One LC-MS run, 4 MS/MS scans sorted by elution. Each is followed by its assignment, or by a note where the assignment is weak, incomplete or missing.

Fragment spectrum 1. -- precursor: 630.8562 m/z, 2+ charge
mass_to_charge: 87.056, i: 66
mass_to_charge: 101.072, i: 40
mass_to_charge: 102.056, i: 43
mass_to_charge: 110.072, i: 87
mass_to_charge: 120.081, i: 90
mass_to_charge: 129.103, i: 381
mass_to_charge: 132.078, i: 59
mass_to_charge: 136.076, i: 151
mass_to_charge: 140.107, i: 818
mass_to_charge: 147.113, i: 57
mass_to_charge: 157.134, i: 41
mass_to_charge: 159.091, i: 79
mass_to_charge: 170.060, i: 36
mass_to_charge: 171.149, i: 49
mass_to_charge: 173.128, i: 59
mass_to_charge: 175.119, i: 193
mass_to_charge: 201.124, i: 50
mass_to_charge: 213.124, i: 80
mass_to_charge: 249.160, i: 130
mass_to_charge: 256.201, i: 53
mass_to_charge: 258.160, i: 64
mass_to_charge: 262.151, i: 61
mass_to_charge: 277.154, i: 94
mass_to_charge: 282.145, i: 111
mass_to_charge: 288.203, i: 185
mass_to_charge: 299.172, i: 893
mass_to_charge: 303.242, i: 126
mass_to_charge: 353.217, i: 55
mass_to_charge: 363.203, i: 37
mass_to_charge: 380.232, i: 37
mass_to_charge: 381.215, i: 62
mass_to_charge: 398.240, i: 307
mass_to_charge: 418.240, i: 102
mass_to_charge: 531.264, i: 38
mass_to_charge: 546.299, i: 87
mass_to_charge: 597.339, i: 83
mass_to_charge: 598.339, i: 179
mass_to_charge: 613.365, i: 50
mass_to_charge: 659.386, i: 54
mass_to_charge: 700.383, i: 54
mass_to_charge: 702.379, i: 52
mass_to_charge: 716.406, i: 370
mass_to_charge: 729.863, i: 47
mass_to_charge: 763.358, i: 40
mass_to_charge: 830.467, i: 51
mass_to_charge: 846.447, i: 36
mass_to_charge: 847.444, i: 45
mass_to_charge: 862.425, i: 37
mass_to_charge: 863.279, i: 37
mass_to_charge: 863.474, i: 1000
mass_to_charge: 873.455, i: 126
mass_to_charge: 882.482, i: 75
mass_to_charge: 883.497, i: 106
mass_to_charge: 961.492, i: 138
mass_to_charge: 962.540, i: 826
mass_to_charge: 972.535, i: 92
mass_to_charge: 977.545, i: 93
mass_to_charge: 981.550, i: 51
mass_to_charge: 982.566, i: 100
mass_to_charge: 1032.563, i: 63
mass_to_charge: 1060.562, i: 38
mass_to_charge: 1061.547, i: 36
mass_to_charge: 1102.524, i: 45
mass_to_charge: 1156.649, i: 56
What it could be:
1. NK[+56.0262]VFGLQGVSR	fairly confident, 90%
Molecular formula: C56H93N17O16 | Theoretical neutral mass: 1259.6986 Da | Precursor mass error: -0.6 ppm | Protein match: Dihydropyrimidinase-related protein 1 (CRMP1, Q14194) | Residues: 486-496
Peak identities:
mass_to_charge: 87.056, i: 66, assignment: a1
mass_to_charge: 101.072, i: 40, assignment: Q immonium
mass_to_charge: 102.056, i: 43, assignment: n/a
mass_to_charge: 110.072, i: 87, assignment: n/a
mass_to_charge: 120.081, i: 90, assignment: F immonium
mass_to_charge: 129.103, i: 381, assignment: n/a
mass_to_charge: 132.078, i: 59, assignment: n/a
mass_to_charge: 136.076, i: 151, assignment: n/a
mass_to_charge: 140.107, i: 818, assignment: n/a
mass_to_charge: 147.113, i: 57, assignment: n/a
mass_to_charge: 157.134, i: 41, assignment: n/a
mass_to_charge: 159.091, i: 79, assignment: n/a
mass_to_charge: 170.060, i: 36, assignment: n/a
mass_to_charge: 171.149, i: 49, assignment: n/a
mass_to_charge: 173.128, i: 59, assignment: n/a
mass_to_charge: 175.119, i: 193, assignment: y1
mass_to_charge: 201.124, i: 50, assignment: n/a
mass_to_charge: 213.124, i: 80, assignment: n/a
mass_to_charge: 249.160, i: 130, assignment: n/a
mass_to_charge: 256.201, i: 53, assignment: n/a
mass_to_charge: 258.160, i: 64, assignment: n/a
mass_to_charge: 262.151, i: 61, assignment: y2
mass_to_charge: 277.154, i: 94, assignment: n/a
mass_to_charge: 282.145, i: 111, assignment: b2-NH3
mass_to_charge: 288.203, i: 185, assignment: n/a
mass_to_charge: 299.172, i: 893, assignment: b2
mass_to_charge: 303.242, i: 126, assignment: n/a
mass_to_charge: 353.217, i: 55, assignment: n/a
mass_to_charge: 363.203, i: 37, assignment: n/a
mass_to_charge: 380.232, i: 37, assignment: b3-H2O
mass_to_charge: 381.215, i: 62, assignment: b3-NH3
mass_to_charge: 398.240, i: 307, assignment: b3
mass_to_charge: 418.240, i: 102, assignment: y4
mass_to_charge: 531.264, i: 38, assignment: n/a
mass_to_charge: 546.299, i: 87, assignment: y5
mass_to_charge: 597.339, i: 83, assignment: n/a
mass_to_charge: 598.339, i: 179, assignment: n/a
mass_to_charge: 613.365, i: 50, assignment: n/a
mass_to_charge: 659.386, i: 54, assignment: y6
mass_to_charge: 700.383, i: 54, assignment: n/a
mass_to_charge: 702.379, i: 52, assignment: n/a
mass_to_charge: 716.406, i: 370, assignment: y7
mass_to_charge: 729.863, i: 47, assignment: n/a
mass_to_charge: 763.358, i: 40, assignment: n/a
mass_to_charge: 830.467, i: 51, assignment: n/a
mass_to_charge: 846.447, i: 36, assignment: y8-NH3
mass_to_charge: 847.444, i: 45, assignment: n/a
mass_to_charge: 862.425, i: 37, assignment: n/a
mass_to_charge: 863.279, i: 37, assignment: n/a
mass_to_charge: 863.474, i: 1000, assignment: y8
mass_to_charge: 873.455, i: 126, assignment: n/a
mass_to_charge: 882.482, i: 75, assignment: b8-H2O
mass_to_charge: 883.497, i: 106, assignment: n/a
mass_to_charge: 961.492, i: 138, assignment: n/a
mass_to_charge: 962.540, i: 826, assignment: y9
mass_to_charge: 972.535, i: 92, assignment: n/a
mass_to_charge: 977.545, i: 93, assignment: n/a
mass_to_charge: 981.550, i: 51, assignment: b9-H2O
mass_to_charge: 982.566, i: 100, assignment: n/a
mass_to_charge: 1032.563, i: 63, assignment: n/a
mass_to_charge: 1060.562, i: 38, assignment: n/a
mass_to_charge: 1061.547, i: 36, assignment: n/a
mass_to_charge: 1102.524, i: 45, assignment: n/a
mass_to_charge: 1156.649, i: 56, assignment: n/a

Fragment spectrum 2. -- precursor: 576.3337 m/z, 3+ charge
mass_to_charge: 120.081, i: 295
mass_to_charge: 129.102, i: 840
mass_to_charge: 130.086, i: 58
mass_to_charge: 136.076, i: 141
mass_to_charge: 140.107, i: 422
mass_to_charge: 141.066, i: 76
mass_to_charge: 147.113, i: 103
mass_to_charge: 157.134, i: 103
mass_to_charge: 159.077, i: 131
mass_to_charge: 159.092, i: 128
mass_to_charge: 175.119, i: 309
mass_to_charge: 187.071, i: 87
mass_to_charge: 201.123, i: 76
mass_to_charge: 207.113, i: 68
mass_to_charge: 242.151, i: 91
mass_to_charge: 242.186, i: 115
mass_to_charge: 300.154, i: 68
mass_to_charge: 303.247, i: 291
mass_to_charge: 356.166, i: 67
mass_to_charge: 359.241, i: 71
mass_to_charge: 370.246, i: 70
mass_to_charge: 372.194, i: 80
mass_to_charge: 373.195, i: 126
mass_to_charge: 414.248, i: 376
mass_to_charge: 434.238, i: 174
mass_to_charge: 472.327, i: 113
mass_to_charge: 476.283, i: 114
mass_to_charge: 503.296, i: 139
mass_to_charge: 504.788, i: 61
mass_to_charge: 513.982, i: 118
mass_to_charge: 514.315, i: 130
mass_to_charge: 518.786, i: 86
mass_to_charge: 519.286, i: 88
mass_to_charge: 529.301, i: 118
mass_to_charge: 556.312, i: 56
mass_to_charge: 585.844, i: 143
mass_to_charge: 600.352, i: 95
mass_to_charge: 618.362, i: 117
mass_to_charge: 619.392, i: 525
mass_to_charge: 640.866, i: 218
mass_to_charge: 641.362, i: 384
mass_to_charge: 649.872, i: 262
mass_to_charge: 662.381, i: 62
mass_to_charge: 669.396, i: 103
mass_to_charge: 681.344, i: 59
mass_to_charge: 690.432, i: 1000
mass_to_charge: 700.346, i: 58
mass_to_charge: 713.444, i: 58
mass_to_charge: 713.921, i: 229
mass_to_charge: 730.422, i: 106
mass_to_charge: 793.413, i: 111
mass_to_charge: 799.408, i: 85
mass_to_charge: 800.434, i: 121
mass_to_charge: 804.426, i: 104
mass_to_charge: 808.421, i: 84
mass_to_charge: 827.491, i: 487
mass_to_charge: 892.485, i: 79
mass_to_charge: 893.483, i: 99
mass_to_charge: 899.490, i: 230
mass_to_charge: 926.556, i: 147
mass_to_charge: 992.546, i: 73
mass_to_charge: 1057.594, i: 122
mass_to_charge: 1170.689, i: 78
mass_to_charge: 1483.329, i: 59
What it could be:
1. ADLKQLMVHAFIK[+56.0262]R isolated at M+1	fairly confident, 90%
Molecular formula: C79H132N22O19S | Theoretical neutral mass: 1724.9760 Da | Protein match: Dual specificity mitogen-activated protein kinase kinase 1 (MAP2K1, Q02750) | Residues: 350-363
Peak identities:
mass_to_charge: 120.081, i: 295, assignment: F immonium
mass_to_charge: 129.102, i: 840, assignment: n/a
mass_to_charge: 130.086, i: 58, assignment: n/a
mass_to_charge: 136.076, i: 141, assignment: n/a
mass_to_charge: 140.107, i: 422, assignment: n/a
mass_to_charge: 141.066, i: 76, assignment: n/a
mass_to_charge: 147.113, i: 103, assignment: n/a
mass_to_charge: 157.134, i: 103, assignment: n/a
mass_to_charge: 159.077, i: 131, assignment: a2
mass_to_charge: 159.092, i: 128, assignment: n/a
mass_to_charge: 175.119, i: 309, assignment: y1
mass_to_charge: 187.071, i: 87, assignment: b2
mass_to_charge: 201.123, i: 76, assignment: n/a
mass_to_charge: 207.113, i: 68, assignment: n/a
mass_to_charge: 242.151, i: 91, assignment: internal QL
mass_to_charge: 242.186, i: 115, assignment: internal LK
mass_to_charge: 300.154, i: 68, assignment: b3
mass_to_charge: 303.247, i: 291, assignment: n/a
mass_to_charge: 356.166, i: 67, assignment: n/a
mass_to_charge: 359.241, i: 71, assignment: y2
mass_to_charge: 370.246, i: 70, assignment: internal LKQ
mass_to_charge: 372.194, i: 80, assignment: n/a
mass_to_charge: 373.195, i: 126, assignment: n/a
mass_to_charge: 414.248, i: 376, assignment: y6^2
mass_to_charge: 434.238, i: 174, assignment: n/a
mass_to_charge: 472.327, i: 113, assignment: y3
mass_to_charge: 476.283, i: 114, assignment: y11^3
mass_to_charge: 503.296, i: 139, assignment: n/a
mass_to_charge: 504.788, i: 61, assignment: n/a
mass_to_charge: 513.982, i: 118, assignment: y12^3
mass_to_charge: 514.315, i: 130, assignment: y12^3 isotope
mass_to_charge: 518.786, i: 86, assignment: b9^2
mass_to_charge: 519.286, i: 88, assignment: b9^2 isotope
mass_to_charge: 529.301, i: 118, assignment: y8^2
mass_to_charge: 556.312, i: 56, assignment: b5
mass_to_charge: 585.844, i: 143, assignment: y9^2
mass_to_charge: 600.352, i: 95, assignment: n/a
mass_to_charge: 618.362, i: 117, assignment: n/a
mass_to_charge: 619.392, i: 525, assignment: y4
mass_to_charge: 640.866, i: 218, assignment: n/a
mass_to_charge: 641.362, i: 384, assignment: y10-NH3^2
mass_to_charge: 649.872, i: 262, assignment: y10^2
mass_to_charge: 662.381, i: 62, assignment: n/a
mass_to_charge: 669.396, i: 103, assignment: b6
mass_to_charge: 681.344, i: 59, assignment: n/a
mass_to_charge: 690.432, i: 1000, assignment: y5
mass_to_charge: 700.346, i: 58, assignment: n/a
mass_to_charge: 713.444, i: 58, assignment: n/a
mass_to_charge: 713.921, i: 229, assignment: y11^2
mass_to_charge: 730.422, i: 106, assignment: n/a
mass_to_charge: 793.413, i: 111, assignment: n/a
mass_to_charge: 799.408, i: 85, assignment: n/a
mass_to_charge: 800.434, i: 121, assignment: b7
mass_to_charge: 804.426, i: 104, assignment: n/a
mass_to_charge: 808.421, i: 84, assignment: n/a
mass_to_charge: 827.491, i: 487, assignment: y6
mass_to_charge: 892.485, i: 79, assignment: n/a
mass_to_charge: 893.483, i: 99, assignment: n/a
mass_to_charge: 899.490, i: 230, assignment: b8
mass_to_charge: 926.556, i: 147, assignment: y7
mass_to_charge: 992.546, i: 73, assignment: n/a
mass_to_charge: 1057.594, i: 122, assignment: y8
mass_to_charge: 1170.689, i: 78, assignment: y9
mass_to_charge: 1483.329, i: 59, assignment: n/a

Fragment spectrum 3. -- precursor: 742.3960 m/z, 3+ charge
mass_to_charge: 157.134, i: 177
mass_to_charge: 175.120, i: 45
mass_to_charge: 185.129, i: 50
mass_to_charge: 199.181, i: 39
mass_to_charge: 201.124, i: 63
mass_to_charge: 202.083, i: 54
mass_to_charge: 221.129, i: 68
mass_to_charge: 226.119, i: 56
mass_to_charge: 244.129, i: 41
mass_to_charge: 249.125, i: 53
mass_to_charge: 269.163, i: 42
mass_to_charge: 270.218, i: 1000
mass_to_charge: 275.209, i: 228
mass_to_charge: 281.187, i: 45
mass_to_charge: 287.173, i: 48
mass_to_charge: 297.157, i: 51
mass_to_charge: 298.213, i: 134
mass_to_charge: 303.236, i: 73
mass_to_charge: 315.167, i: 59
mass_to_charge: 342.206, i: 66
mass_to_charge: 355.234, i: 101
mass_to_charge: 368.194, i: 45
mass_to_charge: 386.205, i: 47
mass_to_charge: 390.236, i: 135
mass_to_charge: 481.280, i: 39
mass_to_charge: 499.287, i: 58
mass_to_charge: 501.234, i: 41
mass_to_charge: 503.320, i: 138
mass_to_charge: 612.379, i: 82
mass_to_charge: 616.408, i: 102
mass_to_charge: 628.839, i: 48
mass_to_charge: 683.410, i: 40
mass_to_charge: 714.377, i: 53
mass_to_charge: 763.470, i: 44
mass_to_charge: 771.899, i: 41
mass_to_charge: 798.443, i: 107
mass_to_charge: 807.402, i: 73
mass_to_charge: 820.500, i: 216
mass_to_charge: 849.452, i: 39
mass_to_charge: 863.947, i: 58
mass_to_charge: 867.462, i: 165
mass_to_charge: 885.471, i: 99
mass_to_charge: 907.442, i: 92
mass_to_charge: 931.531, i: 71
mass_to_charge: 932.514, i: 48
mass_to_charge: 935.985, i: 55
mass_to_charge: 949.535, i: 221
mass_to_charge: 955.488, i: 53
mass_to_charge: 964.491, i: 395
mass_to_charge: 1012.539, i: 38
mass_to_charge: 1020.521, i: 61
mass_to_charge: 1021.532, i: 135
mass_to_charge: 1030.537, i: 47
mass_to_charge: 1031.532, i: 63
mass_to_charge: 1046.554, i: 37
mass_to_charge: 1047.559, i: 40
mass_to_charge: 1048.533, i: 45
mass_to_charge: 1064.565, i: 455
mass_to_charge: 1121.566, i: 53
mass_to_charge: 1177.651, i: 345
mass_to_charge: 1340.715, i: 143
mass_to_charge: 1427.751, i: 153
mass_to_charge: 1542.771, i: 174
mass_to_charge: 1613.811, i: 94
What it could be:
1. [+56.0262]-KLGGSLADSYLDEGFLLDKK	fairly confident, 90%
Molecular formula: C101H161N23O33 | Theoretical neutral mass: 2224.1627 Da | Precursor mass error: +1.6 ppm | Protein match: T-complex protein 1 subunit beta (CCT2, P78371) | Residues: 204-223
Peak identities:
mass_to_charge: 157.134, i: 177, assignment: a1
mass_to_charge: 175.120, i: 45, assignment: n/a
mass_to_charge: 185.129, i: 50, assignment: b1
mass_to_charge: 199.181, i: 39, assignment: n/a
mass_to_charge: 201.124, i: 63, assignment: internal SL
mass_to_charge: 202.083, i: 54, assignment: internal GGS
mass_to_charge: 221.129, i: 68, assignment: n/a
mass_to_charge: 226.119, i: 56, assignment: n/a
mass_to_charge: 244.129, i: 41, assignment: internal DK
mass_to_charge: 249.125, i: 53, assignment: n/a
mass_to_charge: 269.163, i: 42, assignment: n/a
mass_to_charge: 270.218, i: 1000, assignment: a2
mass_to_charge: 275.209, i: 228, assignment: y2
mass_to_charge: 281.187, i: 45, assignment: b2-NH3
mass_to_charge: 287.173, i: 48, assignment: n/a
mass_to_charge: 297.157, i: 51, assignment: n/a
mass_to_charge: 298.213, i: 134, assignment: b2
mass_to_charge: 303.236, i: 73, assignment: n/a
mass_to_charge: 315.167, i: 59, assignment: internal LGGS
mass_to_charge: 342.206, i: 66, assignment: b7^2
mass_to_charge: 355.234, i: 101, assignment: b3
mass_to_charge: 368.194, i: 45, assignment: n/a
mass_to_charge: 386.205, i: 47, assignment: n/a
mass_to_charge: 390.236, i: 135, assignment: y3
mass_to_charge: 481.280, i: 39, assignment: b5-H2O
mass_to_charge: 499.287, i: 58, assignment: b5
mass_to_charge: 501.234, i: 41, assignment: n/a
mass_to_charge: 503.320, i: 138, assignment: y4
mass_to_charge: 612.379, i: 82, assignment: b6
mass_to_charge: 616.408, i: 102, assignment: y5
mass_to_charge: 628.839, i: 48, assignment: n/a
mass_to_charge: 683.410, i: 40, assignment: b7
mass_to_charge: 714.377, i: 53, assignment: y12^2
mass_to_charge: 763.470, i: 44, assignment: y6
mass_to_charge: 771.899, i: 41, assignment: y13^2
mass_to_charge: 798.443, i: 107, assignment: b8
mass_to_charge: 807.402, i: 73, assignment: y14^2
mass_to_charge: 820.500, i: 216, assignment: y7
mass_to_charge: 849.452, i: 39, assignment: n/a
mass_to_charge: 863.947, i: 58, assignment: y15^2
mass_to_charge: 867.462, i: 165, assignment: b9-H2O
mass_to_charge: 885.471, i: 99, assignment: b9
mass_to_charge: 907.442, i: 92, assignment: n/a
mass_to_charge: 931.531, i: 71, assignment: y8-H2O
mass_to_charge: 932.514, i: 48, assignment: y8-NH3
mass_to_charge: 935.985, i: 55, assignment: y17^2
mass_to_charge: 949.535, i: 221, assignment: y8
mass_to_charge: 955.488, i: 53, assignment: y18-H2O^2
mass_to_charge: 964.491, i: 395, assignment: y18^2
mass_to_charge: 1012.539, i: 38, assignment: n/a
mass_to_charge: 1020.521, i: 61, assignment: n/a
mass_to_charge: 1021.532, i: 135, assignment: n/a
mass_to_charge: 1030.537, i: 47, assignment: b10-H2O
mass_to_charge: 1031.532, i: 63, assignment: b19-NH3^2
mass_to_charge: 1046.554, i: 37, assignment: y9-H2O
mass_to_charge: 1047.559, i: 40, assignment: y9-H2O isotope
mass_to_charge: 1048.533, i: 45, assignment: b10
mass_to_charge: 1064.565, i: 455, assignment: y9
mass_to_charge: 1121.566, i: 53, assignment: n/a
mass_to_charge: 1177.651, i: 345, assignment: y10
mass_to_charge: 1340.715, i: 143, assignment: y11
mass_to_charge: 1427.751, i: 153, assignment: y12
mass_to_charge: 1542.771, i: 174, assignment: y13
mass_to_charge: 1613.811, i: 94, assignment: y14

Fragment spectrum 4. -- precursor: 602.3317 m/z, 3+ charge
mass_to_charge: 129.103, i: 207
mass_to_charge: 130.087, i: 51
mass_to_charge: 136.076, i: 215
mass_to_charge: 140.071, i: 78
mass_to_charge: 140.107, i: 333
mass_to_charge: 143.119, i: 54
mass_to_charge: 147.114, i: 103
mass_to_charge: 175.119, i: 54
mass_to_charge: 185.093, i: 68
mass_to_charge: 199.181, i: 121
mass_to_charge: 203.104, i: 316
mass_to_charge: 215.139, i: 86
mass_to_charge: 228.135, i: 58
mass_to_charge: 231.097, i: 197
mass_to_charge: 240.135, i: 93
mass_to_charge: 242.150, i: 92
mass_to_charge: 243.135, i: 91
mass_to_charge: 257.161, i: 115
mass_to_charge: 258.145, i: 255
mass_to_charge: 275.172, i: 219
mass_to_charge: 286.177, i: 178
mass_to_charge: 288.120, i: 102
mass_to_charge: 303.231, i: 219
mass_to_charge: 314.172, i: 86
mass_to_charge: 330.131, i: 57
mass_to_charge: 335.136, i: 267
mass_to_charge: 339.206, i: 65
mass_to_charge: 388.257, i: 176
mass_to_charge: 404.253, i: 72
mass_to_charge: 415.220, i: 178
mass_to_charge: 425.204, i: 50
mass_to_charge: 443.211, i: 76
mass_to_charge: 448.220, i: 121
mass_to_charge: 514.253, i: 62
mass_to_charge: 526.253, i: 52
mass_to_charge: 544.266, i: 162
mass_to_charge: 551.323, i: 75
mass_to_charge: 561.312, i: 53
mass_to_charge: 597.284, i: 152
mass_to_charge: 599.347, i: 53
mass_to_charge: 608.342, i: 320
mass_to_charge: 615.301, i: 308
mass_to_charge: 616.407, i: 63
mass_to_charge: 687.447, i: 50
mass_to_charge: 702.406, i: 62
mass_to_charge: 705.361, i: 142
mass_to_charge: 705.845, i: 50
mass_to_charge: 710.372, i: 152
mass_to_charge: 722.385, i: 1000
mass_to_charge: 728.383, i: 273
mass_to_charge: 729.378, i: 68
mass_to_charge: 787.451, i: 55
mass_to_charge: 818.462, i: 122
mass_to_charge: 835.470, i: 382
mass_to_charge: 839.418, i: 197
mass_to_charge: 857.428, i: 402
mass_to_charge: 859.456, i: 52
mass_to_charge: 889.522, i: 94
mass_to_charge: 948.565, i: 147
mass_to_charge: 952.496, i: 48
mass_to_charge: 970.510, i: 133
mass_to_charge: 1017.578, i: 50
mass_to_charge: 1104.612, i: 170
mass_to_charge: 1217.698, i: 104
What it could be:
1. TK[+56.0262]EEALELINGYIQK	leaning, 70%
Peak identities:
mass_to_charge: 129.103, i: 207, assignment: y1-H2O
mass_to_charge: 130.087, i: 51, assignment: y1-NH3
mass_to_charge: 136.076, i: 215, assignment: Y immonium
mass_to_charge: 140.071, i: 78, assignment: n/a
mass_to_charge: 140.107, i: 333, assignment: n/a
mass_to_charge: 143.119, i: 54, assignment: n/a
mass_to_charge: 147.114, i: 103, assignment: y1
mass_to_charge: 175.119, i: 54, assignment: n/a
mass_to_charge: 185.093, i: 68, assignment: n/a
mass_to_charge: 199.181, i: 121, assignment: n/a
mass_to_charge: 203.104, i: 316, assignment: n/a
mass_to_charge: 215.139, i: 86, assignment: internal LE-CO
mass_to_charge: 228.135, i: 58, assignment: internal IN
mass_to_charge: 231.097, i: 197, assignment: n/a
mass_to_charge: 240.135, i: 93, assignment: n/a
mass_to_charge: 242.150, i: 92, assignment: internal IQ
mass_to_charge: 243.135, i: 91, assignment: internal LE
mass_to_charge: 257.161, i: 115, assignment: y2-H2O
mass_to_charge: 258.145, i: 255, assignment: y2-NH3
mass_to_charge: 275.172, i: 219, assignment: y2
mass_to_charge: 286.177, i: 178, assignment: b2
mass_to_charge: 288.120, i: 102, assignment: n/a
mass_to_charge: 303.231, i: 219, assignment: n/a
mass_to_charge: 314.172, i: 86, assignment: internal K[+56.0262]E
mass_to_charge: 330.131, i: 57, assignment: internal EEA
mass_to_charge: 335.136, i: 267, assignment: internal NGY
mass_to_charge: 339.206, i: 65, assignment: n/a
mass_to_charge: 388.257, i: 176, assignment: y3
mass_to_charge: 404.253, i: 72, assignment: n/a
mass_to_charge: 415.220, i: 178, assignment: b3
mass_to_charge: 425.204, i: 50, assignment: n/a
mass_to_charge: 443.211, i: 76, assignment: n/a
mass_to_charge: 448.220, i: 121, assignment: internal INGY
mass_to_charge: 514.253, i: 62, assignment: internal K[+56.0262]EEA
mass_to_charge: 526.253, i: 52, assignment: b4-H2O
mass_to_charge: 544.266, i: 162, assignment: b4
mass_to_charge: 551.323, i: 75, assignment: y4
mass_to_charge: 561.312, i: 53, assignment: n/a
mass_to_charge: 597.284, i: 152, assignment: b5-H2O
mass_to_charge: 599.347, i: 53, assignment: n/a
mass_to_charge: 608.342, i: 320, assignment: y5
mass_to_charge: 615.301, i: 308, assignment: b5
mass_to_charge: 616.407, i: 63, assignment: n/a
mass_to_charge: 687.447, i: 50, assignment: n/a
mass_to_charge: 702.406, i: 62, assignment: n/a
mass_to_charge: 705.361, i: 142, assignment: y6-NH3
mass_to_charge: 705.845, i: 50, assignment: n/a
mass_to_charge: 710.372, i: 152, assignment: b6-H2O
mass_to_charge: 722.385, i: 1000, assignment: y6
mass_to_charge: 728.383, i: 273, assignment: b6
mass_to_charge: 729.378, i: 68, assignment: n/a
mass_to_charge: 787.451, i: 55, assignment: n/a
mass_to_charge: 818.462, i: 122, assignment: n/a
mass_to_charge: 835.470, i: 382, assignment: y7
mass_to_charge: 839.418, i: 197, assignment: b7-H2O
mass_to_charge: 857.428, i: 402, assignment: b7
mass_to_charge: 859.456, i: 52, assignment: n/a
mass_to_charge: 889.522, i: 94, assignment: n/a
mass_to_charge: 948.565, i: 147, assignment: n/a
mass_to_charge: 952.496, i: 48, assignment: b8-H2O
mass_to_charge: 970.510, i: 133, assignment: b8
mass_to_charge: 1017.578, i: 50, assignment: n/a
mass_to_charge: 1104.612, i: 170, assignment: n/a
mass_to_charge: 1217.698, i: 104, assignment: n/a

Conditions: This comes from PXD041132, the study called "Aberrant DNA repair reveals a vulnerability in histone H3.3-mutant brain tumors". Source organism: Homo sapiens. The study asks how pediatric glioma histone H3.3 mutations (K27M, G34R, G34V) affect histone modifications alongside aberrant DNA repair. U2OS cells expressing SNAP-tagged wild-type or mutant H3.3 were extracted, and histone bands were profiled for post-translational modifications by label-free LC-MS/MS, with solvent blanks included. Sample conditions: strain: U2OS; material: cells (histone gel bands from total extract). Proteins were digested with trypsin. Acquisition details: instrument Q Exactive HF, fragmentation HCD.